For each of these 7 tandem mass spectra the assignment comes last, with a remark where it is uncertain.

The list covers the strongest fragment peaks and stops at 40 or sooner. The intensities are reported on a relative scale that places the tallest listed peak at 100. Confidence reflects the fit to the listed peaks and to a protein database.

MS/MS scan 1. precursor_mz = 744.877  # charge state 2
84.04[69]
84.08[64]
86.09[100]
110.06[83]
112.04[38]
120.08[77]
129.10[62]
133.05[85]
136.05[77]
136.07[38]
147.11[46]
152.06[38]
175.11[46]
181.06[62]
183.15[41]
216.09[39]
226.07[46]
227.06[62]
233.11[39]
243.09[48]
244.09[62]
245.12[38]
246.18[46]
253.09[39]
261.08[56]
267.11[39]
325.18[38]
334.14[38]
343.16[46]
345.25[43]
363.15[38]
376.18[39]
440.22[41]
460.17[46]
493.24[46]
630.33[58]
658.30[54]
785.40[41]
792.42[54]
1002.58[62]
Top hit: DQENPLNDAFVVK
Assignment confidence: 90%
Share of listed intensity explained: 21%; Bonds covered: 5 of 12; Precursor neutral mass: 1487.739 Da
Fragment assignments: 120.08: imm. F | 227.06: b2-NH3 | 244.09: b2 | 792.42: y7 | 147.11: y1 | 246.18: y2 | 345.25: y3 | 216.09: a2

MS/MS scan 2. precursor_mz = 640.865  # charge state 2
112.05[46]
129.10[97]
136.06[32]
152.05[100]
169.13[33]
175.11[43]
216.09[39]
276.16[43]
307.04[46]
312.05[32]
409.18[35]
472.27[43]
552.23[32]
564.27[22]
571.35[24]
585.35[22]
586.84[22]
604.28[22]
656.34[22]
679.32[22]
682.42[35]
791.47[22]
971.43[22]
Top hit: QDLNKPLPVEK
Assignment confidence: 90%
Share of listed intensity explained: 17%; Bonds covered: 4 of 10; Precursor neutral mass: 1279.715 Da
Fragment assignments: 276.16: y2 | 472.27: y4 | 682.42: y6 | 585.35: y5

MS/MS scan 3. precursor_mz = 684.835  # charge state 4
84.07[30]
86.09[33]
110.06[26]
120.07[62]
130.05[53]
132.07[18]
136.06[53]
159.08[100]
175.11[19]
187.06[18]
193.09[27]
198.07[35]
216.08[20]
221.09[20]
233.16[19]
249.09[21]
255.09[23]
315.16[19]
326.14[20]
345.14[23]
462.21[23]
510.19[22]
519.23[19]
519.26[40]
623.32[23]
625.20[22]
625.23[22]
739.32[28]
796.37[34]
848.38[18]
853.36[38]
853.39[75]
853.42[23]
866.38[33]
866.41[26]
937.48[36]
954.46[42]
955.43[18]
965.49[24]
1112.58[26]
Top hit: KIDEHGADVFLVNTGWTGGGYGTGER
Assignment confidence: 60%
Other contenders: none of these 40%
Precursor neutral mass: 2735.311 Da
Fragment assignments: 853.39: y9 | 519.26: y5 | 796.37: y8 | 866.41: b8 | 965.49: b9 | 623.32: b5

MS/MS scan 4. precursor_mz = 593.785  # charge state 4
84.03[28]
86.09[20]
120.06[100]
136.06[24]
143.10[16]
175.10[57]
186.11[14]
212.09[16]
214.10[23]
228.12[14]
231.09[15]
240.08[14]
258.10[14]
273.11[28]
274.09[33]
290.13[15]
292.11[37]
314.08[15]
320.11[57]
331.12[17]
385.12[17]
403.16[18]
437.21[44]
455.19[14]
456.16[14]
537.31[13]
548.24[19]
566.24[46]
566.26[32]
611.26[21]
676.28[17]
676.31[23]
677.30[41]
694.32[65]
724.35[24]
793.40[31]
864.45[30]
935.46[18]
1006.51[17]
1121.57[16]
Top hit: DGFYQIVNVQSDAAAVQEFDR
Assignment confidence: 90%
Share of listed intensity explained: 27%; Bonds covered: 7 of 20; Precursor neutral mass: 2371.111 Da
Fragment assignments: 694.32: y5 | 677.30: y5-NH3 | 566.26: y4 | 793.40: y6 | 724.35: b6 | 676.31: y5-H2O | 611.26: b5 | 548.24: y4-H2O | 935.46: y8 | 1006.51: y9

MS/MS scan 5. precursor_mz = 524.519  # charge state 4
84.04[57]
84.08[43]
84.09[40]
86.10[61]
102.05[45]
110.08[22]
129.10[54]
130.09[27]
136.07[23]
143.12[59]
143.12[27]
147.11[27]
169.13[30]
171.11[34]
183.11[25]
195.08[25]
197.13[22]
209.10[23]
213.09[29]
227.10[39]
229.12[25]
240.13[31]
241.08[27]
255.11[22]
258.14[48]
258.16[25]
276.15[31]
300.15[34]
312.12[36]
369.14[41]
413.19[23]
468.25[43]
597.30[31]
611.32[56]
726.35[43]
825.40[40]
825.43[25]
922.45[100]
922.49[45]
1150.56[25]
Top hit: AVEEAGIEPVDRPEIDVEK
Assignment confidence: 60%
Other contenders: none of these 40%
Precursor neutral mass: 2094.047 Da
Fragment assignments: 86.10: imm. L/I | 143.12: a2 | 84.04: imm. E-H2O | 129.10: y1-H2O | 258.14: y2-H2O | 102.05: imm. E | 468.25: internal-PVDR | 171.11: b2 | 300.15: b3 | 276.15: y2 | 130.09: y1-NH3 | 147.11: y1 | 825.43: y15-NH3++

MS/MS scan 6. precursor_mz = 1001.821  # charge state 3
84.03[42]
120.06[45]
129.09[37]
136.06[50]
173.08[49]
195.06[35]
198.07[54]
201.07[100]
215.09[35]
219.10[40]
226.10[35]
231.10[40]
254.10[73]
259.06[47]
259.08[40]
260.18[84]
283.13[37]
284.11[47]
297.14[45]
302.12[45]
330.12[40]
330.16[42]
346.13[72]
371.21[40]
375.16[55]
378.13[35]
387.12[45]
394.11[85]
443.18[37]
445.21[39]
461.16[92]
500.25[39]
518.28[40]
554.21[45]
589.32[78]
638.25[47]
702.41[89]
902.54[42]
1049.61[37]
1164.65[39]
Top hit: EAAGNETAEQM(+15.99)VQSVYDDFTVIAEELK
Assignment confidence: 60%
Other contenders: none of these 40%
Precursor neutral mass: 3002.441 Da
Fragment assignments: 702.41: y6 | 589.32: y5 | 902.54: y8 | 518.28: y4

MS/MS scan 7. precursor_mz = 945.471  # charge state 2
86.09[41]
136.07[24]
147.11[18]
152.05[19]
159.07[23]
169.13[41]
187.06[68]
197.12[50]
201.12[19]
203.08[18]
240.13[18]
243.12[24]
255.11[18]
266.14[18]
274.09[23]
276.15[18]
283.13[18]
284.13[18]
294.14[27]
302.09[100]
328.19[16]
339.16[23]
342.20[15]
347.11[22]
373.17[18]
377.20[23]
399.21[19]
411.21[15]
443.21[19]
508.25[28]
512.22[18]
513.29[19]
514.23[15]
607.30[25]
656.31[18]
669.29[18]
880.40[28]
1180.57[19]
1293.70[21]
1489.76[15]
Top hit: DADVPVISNVSADVMTEK
Assignment confidence: 90%
Share of listed intensity explained: 28%; Bonds covered: 8 of 17; Precursor neutral mass: 1888.927 Da
Fragment assignments: 302.09: b3 | 508.25: y4 | 880.40: y8 | 607.30: y5 | 159.07: a2 | 377.20: y3 | 1180.57: y11 | 276.15: y2 | 1489.76: y14

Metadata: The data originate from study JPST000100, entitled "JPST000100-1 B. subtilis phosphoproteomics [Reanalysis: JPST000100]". The material is from Bacillus subtilis. Bacterial protein digestion, phosphopeptide enrichment, LC-MS/MS on a TripleTOF 5600. Proteins were proteolysed with trypsin. Spectrometer: TripleTOF 5600.